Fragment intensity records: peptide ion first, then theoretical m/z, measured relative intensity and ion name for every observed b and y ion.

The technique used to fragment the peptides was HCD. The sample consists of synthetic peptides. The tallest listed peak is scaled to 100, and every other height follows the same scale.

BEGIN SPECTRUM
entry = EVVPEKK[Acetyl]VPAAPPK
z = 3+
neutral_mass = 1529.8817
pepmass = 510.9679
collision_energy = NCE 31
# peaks
1) [147.113]=7 <y1>
2) [229.118]=35 <b2>
3) [244.166]=14 <y2>
4) [290.676]=40 <y6^2>
5) [328.187]=3 <b3>
6) [341.218]=97 <y3>
7) [412.255]=18 <y4>
8) [426.745]=1 <b7^2>
9) [483.293]=10 <y5>
10) [489.311]=11 <y9^2>
11) [553.832]=4 <y10^2>
12) [580.345]=100 <y6>
13) [602.358]=98 <y11^2>
14) [651.893]=26 <y12^2>
15) [679.414]=9 <y7>
16) [849.519]=8 <y8>
17) [852.483]=7 <b7>
18) [951.551]=2 <b8>
19) [977.614]=6 <y9>
20) [1106.657]=1 <y10>
END SPECTRUM

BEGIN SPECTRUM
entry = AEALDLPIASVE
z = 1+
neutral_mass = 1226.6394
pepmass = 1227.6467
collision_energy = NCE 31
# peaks
1) [148.060]=2 <y1>
2) [201.087]=18 <b2>
3) [247.129]=10 <y2>
4) [272.124]=34 <b3>
5) [334.161]=3 <y3>
6) [385.208]=14 <b4>
7) [405.198]=15 <y4>
8) [500.235]=76 <b5>
9) [518.282]=2 <y5>
10) [613.319]=37 <b6>
11) [615.335]=100 <y6>
12) [710.372]=23 <b7>
13) [728.419]=10 <y7>
14) [823.456]=6 <b8>
15) [894.493]=8 <b9>
16) [981.525]=2 <b10>
END SPECTRUM

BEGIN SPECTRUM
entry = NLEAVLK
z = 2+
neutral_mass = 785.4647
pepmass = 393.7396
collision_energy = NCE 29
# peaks
1) [147.113]=54 <y1>
2) [228.134]=22 <b2>
3) [260.197]=73 <y2>
4) [336.718]=4 <y6^2>
5) [357.177]=6 <b3>
6) [359.265]=18 <y3>
7) [428.214]=3 <b4>
8) [430.302]=62 <y4>
9) [559.345]=100 <y5>
10) [672.429]=20 <y6>
END SPECTRUM

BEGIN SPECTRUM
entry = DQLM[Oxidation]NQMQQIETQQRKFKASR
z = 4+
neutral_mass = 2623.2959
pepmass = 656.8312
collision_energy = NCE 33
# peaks
1) [175.119]=43 <y1>
2) [244.093]=74 <b2>
3) [246.154]=4 <y6^3>
4) [262.151]=5 <y2>
5) [357.177]=19 <b3>
6) [417.242]=4 <y10^3>
7) [461.283]=5 <y4>
8) [497.951]=8 <y12^3>
9) [504.212]=9 <b4>
10) [574.836]=12 <y9^2>
11) [583.324]=5 <y14^3>
12) [625.360]=51 <y10^2>
13) [627.004]=11 <y15^3>
14) [689.881]=99 <y11^2>
15) [707.704]=12 <y17^3>
16) [746.314]=7 <b6>
17) [746.423]=98 <y12^2>
18) [756.716]=14 <y18^3>
19) [794.411]=14 <y19^3>
20) [810.452]=100 <y13^2>
21) [874.482]=62 <y14^2>
22) [940.002]=47 <y15^2>
23) [1004.031]=7 <y16^2>
24) [1061.053]=20 <y17^2>
END SPECTRUM

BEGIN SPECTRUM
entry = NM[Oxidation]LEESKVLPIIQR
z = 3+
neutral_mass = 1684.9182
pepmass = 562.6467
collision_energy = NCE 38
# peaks
1) [175.119]=10 <y1>
2) [262.086]=20 <b2>
3) [303.178]=4 <y2>
4) [313.703]=13 <y5^2>
5) [375.170]=5 <b3>
6) [416.262]=17 <y3>
7) [504.212]=4 <b4>
8) [529.346]=13 <y4>
9) [626.398]=100 <y5>
10) [633.255]=2 <b5>
11) [720.287]=2 <b6>
12) [739.482]=22 <y6>
13) [838.551]=15 <y7>
14) [848.382]=1 <b7>
15) [947.450]=2 <b8>
16) [966.646]=2 <y8>
17) [1053.678]=3 <y9>
END SPECTRUM

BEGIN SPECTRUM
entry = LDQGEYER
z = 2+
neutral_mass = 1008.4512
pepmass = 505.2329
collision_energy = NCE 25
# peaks
1) [175.119]=11 <y1>
2) [229.118]=49 <b2>
3) [304.162]=13 <y2>
4) [357.177]=19 <b3>
5) [391.177]=53 <y6^2>
6) [414.198]=3 <b4>
7) [448.691]=9 <y7^2>
8) [467.225]=30 <y3>
9) [543.241]=3 <b5>
10) [596.267]=14 <y4>
11) [653.289]=100 <y5>
12) [781.348]=79 <y6>
13) [896.374]=64 <y7>
END SPECTRUM

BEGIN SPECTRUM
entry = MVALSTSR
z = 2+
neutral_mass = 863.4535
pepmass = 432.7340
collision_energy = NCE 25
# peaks
1) [175.119]=7 <y1>
2) [231.116]=28 <b2>
3) [302.153]=15 <b3>
4) [363.199]=2 <y3>
5) [415.237]=1 <b4>
6) [450.231]=21 <y4>
7) [563.315]=19 <y5>
8) [603.317]=1 <b6>
9) [634.352]=100 <y6>
10) [733.420]=15 <y7>
END SPECTRUM

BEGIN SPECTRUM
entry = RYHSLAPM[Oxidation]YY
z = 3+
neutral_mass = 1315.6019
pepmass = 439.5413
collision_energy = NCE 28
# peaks
1) [182.081]=29 <y1>
2) [229.119]=3 <b3^2>
3) [272.635]=5 <b4^2>
4) [320.172]=4 <b2>
5) [329.177]=9 <b5^2>
6) [345.145]=16 <y2>
7) [364.696]=100 <b6^2>
8) [413.222]=33 <b7^2>
9) [457.231]=6 <b3>
10) [486.740]=56 <b8^2>
11) [544.263]=5 <b4>
12) [568.271]=1 <b9^2>
13) [657.347]=9 <b5>
14) [728.384]=59 <b6>
15) [972.472]=5 <b8>
END SPECTRUM

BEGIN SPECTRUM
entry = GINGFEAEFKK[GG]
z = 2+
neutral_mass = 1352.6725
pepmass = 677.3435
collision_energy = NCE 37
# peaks
1) [171.113]=26 <b2>
2) [261.156]=59 <y1>
3) [285.156]=11 <b3>
4) [342.177]=11 <b4>
5) [389.251]=100 <y2>
6) [489.246]=2 <b5>
7) [536.319]=74 <y3>
8) [665.362]=23 <y4>
9) [736.399]=45 <y5>
10) [865.441]=31 <y6>
11) [1012.510]=12 <y7>
12) [1069.531]=12 <y8>
13) [1183.574]=4 <y9>
END SPECTRUM

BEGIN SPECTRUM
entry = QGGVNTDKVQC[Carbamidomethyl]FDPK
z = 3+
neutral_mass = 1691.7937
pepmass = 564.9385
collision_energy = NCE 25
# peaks
1) [147.113]=4 <y1>
2) [186.087]=2 <b2>
3) [243.109]=1 <b3>
4) [244.166]=100 <y2>
5) [342.177]=2 <b4>
6) [506.261]=2 <y4>
7) [511.260]=1 <y8^2>
8) [568.774]=3 <y9^2>
9) [619.298]=8 <y10^2>
10) [666.292]=4 <y5>
11) [667.812]=7 <b12^2>
12) [676.319]=17 <y11^2>
13) [725.325]=13 <b13^2>
14) [754.364]=3 <y13^2>
15) [782.875]=4 <y14^2>
16) [794.350]=3 <y6>
END SPECTRUM

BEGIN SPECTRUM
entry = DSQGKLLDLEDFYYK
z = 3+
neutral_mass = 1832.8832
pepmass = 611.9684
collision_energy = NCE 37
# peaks
1) [147.113]=41 <y1>
2) [203.066]=23 <b2>
3) [310.176]=100 <y2>
4) [331.125]=7 <b3>
5) [371.708]=1 <b7^2>
6) [388.146]=15 <b4>
7) [473.239]=47 <y3>
8) [516.241]=13 <b5>
9) [620.308]=41 <y4>
10) [629.325]=41 <b6>
11) [735.335]=54 <y5>
12) [742.409]=15 <b7>
13) [752.390]=4 <y12^2>
14) [857.436]=34 <b8>
15) [864.377]=45 <y6>
16) [970.520]=3 <b9>
17) [977.461]=19 <y7>
18) [1092.488]=23 <y8>
19) [1205.573]=11 <y9>
20) [1318.656]=6 <y10>
END SPECTRUM